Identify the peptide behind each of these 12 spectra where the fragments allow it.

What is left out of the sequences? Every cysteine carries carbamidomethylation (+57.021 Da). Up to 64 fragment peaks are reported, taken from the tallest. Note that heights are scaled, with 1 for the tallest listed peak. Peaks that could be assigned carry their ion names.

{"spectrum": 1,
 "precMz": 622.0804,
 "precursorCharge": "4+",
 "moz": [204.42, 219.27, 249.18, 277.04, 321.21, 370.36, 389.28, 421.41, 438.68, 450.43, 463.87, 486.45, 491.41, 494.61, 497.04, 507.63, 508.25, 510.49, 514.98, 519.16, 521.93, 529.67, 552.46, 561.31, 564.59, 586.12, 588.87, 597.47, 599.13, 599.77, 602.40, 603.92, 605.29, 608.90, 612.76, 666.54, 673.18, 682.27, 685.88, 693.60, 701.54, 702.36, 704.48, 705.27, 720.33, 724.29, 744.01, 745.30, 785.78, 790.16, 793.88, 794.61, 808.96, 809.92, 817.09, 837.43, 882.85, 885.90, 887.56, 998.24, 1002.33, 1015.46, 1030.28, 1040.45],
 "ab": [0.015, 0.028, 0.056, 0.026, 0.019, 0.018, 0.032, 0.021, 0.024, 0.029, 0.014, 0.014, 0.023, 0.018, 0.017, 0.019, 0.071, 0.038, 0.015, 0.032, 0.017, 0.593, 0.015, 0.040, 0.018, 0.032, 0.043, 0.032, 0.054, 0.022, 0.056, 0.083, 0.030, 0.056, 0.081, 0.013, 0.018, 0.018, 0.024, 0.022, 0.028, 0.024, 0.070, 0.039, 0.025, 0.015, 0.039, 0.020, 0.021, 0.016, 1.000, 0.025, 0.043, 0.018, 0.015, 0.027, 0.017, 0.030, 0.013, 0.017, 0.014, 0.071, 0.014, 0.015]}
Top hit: unassigned

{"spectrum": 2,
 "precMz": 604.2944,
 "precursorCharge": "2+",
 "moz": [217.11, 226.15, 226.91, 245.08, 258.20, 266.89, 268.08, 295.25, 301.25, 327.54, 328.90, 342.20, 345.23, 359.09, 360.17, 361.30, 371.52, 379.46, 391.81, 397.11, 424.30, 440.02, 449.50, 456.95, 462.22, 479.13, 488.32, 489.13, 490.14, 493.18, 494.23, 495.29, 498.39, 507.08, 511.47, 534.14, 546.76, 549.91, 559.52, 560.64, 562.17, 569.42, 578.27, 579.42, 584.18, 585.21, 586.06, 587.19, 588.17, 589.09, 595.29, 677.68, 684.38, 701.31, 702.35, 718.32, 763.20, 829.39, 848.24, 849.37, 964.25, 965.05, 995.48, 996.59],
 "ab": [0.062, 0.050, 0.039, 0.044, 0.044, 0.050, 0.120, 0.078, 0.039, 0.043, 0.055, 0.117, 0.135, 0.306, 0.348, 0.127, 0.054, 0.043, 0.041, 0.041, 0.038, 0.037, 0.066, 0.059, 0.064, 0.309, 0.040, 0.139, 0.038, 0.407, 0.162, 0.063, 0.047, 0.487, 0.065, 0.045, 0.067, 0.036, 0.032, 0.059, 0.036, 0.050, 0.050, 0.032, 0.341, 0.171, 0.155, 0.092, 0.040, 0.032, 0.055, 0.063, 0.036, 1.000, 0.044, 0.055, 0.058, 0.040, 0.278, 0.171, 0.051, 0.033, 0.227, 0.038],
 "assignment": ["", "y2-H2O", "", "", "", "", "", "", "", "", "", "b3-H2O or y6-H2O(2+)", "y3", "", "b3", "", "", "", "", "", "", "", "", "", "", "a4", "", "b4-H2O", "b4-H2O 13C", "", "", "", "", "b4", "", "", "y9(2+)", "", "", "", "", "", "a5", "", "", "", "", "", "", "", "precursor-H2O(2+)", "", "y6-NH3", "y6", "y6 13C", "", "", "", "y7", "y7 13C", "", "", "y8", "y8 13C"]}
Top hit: DPFFVPCTPK
How sure: 0.99
Other possibilities: none close
Calculated mass: 1206.5743 Da
Error: -0.1 ppm
Share of listed intensity explained: 50%
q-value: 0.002

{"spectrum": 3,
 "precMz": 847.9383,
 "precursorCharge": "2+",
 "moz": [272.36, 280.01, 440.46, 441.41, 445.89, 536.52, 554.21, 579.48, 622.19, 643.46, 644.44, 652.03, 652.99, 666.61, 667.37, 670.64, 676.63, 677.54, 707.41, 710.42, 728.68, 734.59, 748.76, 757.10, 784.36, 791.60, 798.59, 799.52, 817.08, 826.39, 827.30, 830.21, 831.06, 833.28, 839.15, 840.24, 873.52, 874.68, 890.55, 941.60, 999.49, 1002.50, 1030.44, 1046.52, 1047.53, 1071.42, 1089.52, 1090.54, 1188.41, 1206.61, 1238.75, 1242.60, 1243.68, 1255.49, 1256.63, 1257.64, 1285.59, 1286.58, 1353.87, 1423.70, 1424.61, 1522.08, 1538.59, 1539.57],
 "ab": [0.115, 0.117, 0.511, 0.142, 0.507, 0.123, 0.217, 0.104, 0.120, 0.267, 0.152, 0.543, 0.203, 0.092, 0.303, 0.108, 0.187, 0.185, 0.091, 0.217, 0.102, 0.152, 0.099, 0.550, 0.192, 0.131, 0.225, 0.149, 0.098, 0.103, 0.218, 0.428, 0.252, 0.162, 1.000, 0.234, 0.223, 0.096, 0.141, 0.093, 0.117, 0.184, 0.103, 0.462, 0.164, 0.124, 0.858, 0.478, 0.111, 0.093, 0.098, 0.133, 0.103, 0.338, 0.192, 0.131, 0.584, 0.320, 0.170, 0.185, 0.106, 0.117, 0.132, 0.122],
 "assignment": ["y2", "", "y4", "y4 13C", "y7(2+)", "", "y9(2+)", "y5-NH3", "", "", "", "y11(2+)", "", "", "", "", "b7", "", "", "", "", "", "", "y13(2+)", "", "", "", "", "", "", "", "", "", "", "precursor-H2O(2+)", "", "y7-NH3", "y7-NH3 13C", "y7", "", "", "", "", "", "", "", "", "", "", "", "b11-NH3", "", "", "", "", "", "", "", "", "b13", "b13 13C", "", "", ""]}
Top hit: [Gln->pyro-Glu]-QAPLPVSEYMRPAPR
How sure: 0.90
Other possibilities: none close
Calculated mass: 1693.8610 Da
Error: +0.6 ppm
Share of listed intensity explained: 33%
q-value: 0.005

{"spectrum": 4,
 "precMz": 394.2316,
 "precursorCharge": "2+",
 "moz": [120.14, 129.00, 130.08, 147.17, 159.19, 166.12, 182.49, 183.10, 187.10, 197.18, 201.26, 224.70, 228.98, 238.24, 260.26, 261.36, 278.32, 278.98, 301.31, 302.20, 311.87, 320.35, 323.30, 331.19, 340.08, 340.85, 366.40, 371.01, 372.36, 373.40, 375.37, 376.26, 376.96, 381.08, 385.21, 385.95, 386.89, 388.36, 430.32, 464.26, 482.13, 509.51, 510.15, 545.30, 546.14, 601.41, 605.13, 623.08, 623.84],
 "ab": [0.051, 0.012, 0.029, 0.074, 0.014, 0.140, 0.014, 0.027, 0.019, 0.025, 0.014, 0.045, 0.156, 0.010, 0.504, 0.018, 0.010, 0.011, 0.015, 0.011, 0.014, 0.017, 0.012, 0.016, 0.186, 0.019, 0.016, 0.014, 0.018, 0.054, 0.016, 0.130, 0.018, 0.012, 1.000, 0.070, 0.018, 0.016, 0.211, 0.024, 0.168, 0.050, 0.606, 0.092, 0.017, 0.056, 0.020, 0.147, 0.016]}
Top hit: no confident match

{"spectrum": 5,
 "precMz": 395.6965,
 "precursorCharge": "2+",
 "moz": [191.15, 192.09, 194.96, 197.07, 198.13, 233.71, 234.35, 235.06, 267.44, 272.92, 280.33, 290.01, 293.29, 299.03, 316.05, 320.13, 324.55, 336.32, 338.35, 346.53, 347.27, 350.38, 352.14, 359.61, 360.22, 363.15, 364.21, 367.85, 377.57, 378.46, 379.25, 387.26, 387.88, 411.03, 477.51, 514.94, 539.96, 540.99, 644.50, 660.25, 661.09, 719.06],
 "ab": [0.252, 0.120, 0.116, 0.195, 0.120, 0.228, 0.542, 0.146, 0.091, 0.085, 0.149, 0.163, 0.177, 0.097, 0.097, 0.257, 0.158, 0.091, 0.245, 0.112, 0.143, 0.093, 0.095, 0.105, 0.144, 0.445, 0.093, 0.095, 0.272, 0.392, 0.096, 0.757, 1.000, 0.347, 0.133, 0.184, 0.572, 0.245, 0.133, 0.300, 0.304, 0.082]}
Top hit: no confident match

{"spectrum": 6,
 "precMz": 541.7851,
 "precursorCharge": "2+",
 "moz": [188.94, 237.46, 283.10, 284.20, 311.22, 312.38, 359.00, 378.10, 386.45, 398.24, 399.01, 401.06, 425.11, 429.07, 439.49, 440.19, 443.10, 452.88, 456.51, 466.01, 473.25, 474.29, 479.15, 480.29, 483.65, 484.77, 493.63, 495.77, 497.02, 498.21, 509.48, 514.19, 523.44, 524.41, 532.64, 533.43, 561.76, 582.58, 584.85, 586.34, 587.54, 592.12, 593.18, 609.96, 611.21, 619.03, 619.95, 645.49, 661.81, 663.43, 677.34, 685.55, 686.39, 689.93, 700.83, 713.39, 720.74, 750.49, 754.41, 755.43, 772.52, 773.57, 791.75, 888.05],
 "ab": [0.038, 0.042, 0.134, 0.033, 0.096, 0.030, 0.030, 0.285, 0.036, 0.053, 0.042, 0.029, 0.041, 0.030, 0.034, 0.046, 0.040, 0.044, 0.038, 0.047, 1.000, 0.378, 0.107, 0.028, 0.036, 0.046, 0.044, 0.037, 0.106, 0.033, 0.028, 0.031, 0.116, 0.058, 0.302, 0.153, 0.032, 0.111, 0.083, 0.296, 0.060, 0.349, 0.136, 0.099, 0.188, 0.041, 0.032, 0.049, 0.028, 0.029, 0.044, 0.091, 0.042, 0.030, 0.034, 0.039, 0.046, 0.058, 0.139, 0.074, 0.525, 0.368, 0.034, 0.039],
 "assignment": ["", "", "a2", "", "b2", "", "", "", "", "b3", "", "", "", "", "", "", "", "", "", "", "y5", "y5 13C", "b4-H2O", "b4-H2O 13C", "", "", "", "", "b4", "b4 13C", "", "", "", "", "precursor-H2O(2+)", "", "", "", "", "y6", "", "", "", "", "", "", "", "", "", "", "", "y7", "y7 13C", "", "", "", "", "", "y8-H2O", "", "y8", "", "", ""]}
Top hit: FYSVIPGGSR
How sure: 0.75
Other possibilities: other, probability 0.25

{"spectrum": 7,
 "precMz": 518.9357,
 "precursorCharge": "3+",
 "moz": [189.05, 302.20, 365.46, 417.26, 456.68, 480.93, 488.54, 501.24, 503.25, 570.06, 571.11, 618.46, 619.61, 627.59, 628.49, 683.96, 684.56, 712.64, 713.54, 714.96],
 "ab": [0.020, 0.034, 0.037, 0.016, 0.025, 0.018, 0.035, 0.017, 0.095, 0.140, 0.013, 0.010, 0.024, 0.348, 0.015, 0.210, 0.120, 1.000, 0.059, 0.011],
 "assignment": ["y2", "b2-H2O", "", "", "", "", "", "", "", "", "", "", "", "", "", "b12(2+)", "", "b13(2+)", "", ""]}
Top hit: RYKLM[Oxidation]DAVNSTAGI
How sure: 0.50
Other possibilities: other, probability 0.50

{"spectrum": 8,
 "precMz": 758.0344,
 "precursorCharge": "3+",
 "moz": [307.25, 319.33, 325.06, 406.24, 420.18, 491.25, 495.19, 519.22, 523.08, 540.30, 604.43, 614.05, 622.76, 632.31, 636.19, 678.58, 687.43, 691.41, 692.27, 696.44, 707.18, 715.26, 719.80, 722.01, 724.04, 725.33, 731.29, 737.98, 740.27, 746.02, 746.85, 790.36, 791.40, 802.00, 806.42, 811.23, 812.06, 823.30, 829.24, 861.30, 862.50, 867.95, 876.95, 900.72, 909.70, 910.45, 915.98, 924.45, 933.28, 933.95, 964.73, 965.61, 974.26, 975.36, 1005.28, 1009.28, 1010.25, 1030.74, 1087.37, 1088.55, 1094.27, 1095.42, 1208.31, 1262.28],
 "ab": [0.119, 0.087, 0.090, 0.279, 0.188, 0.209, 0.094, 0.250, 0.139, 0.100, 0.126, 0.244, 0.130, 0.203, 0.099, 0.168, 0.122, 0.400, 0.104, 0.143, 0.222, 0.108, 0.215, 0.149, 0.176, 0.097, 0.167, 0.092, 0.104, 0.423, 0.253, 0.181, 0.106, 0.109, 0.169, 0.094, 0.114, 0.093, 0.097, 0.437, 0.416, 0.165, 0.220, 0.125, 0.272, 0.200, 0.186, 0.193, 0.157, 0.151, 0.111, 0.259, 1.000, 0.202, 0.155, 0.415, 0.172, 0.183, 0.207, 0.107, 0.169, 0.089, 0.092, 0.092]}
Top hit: unknown

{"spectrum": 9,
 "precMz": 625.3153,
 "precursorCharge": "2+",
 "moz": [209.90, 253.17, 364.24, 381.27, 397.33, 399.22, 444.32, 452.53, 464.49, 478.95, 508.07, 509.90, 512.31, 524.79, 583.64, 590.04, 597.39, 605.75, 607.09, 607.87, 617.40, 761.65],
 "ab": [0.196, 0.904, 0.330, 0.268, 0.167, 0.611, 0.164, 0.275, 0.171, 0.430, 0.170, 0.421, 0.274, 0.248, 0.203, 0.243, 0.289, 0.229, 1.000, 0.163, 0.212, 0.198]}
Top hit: no peptide assigned

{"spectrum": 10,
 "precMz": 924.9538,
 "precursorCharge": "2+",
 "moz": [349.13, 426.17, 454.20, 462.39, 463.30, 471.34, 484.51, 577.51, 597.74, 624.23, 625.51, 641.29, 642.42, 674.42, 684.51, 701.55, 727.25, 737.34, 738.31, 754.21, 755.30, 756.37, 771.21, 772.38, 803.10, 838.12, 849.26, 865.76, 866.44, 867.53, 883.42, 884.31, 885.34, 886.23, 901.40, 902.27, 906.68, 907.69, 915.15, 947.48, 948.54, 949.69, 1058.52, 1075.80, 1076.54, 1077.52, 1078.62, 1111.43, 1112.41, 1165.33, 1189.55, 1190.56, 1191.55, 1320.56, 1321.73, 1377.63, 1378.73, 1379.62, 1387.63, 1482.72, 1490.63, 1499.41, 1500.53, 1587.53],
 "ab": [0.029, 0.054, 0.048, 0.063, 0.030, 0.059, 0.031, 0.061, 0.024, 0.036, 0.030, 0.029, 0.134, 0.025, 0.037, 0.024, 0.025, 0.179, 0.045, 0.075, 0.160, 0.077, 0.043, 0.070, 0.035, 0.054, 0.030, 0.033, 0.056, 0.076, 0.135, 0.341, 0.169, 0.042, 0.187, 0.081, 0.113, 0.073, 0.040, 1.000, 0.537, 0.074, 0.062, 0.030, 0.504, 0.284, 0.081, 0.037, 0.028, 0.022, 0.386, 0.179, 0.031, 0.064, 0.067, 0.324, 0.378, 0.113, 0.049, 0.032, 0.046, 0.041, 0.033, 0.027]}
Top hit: no peptide assigned

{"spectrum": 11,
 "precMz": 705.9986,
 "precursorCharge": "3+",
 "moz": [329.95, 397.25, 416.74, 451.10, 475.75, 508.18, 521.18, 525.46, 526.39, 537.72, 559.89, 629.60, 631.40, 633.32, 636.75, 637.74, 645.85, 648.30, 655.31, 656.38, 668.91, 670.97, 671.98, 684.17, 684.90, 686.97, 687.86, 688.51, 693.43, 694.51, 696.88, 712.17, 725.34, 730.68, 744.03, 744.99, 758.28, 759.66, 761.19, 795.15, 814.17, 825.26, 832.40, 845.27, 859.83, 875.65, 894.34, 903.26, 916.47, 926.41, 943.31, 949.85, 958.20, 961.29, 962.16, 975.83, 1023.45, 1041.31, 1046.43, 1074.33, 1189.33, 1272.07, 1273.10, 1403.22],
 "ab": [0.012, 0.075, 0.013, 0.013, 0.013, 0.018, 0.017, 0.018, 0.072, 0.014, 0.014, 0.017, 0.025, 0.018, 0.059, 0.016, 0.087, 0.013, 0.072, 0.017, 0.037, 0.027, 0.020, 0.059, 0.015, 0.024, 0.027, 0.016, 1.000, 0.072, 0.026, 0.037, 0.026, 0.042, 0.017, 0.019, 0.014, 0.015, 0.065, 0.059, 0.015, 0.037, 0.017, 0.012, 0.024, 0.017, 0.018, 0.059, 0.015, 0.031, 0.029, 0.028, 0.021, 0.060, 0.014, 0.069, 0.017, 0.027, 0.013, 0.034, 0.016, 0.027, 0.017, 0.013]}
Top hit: not identified

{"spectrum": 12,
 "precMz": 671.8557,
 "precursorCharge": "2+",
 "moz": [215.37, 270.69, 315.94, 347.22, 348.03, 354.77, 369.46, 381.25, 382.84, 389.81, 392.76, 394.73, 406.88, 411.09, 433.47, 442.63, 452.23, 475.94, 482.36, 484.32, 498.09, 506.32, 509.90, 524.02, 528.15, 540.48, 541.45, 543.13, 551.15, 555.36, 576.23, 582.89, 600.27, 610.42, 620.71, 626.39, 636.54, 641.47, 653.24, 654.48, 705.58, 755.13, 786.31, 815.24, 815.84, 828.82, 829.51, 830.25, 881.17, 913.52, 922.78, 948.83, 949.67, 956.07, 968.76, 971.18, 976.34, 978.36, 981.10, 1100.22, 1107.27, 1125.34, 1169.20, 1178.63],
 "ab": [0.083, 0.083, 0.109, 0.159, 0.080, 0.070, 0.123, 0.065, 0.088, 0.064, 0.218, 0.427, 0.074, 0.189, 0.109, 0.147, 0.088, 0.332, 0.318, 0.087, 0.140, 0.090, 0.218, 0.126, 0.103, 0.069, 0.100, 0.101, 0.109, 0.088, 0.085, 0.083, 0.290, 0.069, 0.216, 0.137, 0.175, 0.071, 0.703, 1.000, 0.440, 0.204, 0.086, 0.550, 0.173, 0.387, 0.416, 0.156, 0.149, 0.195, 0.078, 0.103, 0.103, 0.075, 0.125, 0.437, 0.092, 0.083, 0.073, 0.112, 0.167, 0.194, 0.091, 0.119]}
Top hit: unidentified

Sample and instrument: This sample is of Oryza sativa origin. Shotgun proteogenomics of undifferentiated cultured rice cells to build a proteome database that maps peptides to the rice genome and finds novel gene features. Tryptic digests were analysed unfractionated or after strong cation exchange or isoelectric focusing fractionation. The peptides come from proteins digested with trypsin. For these measurements the instrument was LTQ Orbitrap. Fragment tolerance: 0.5 m/z.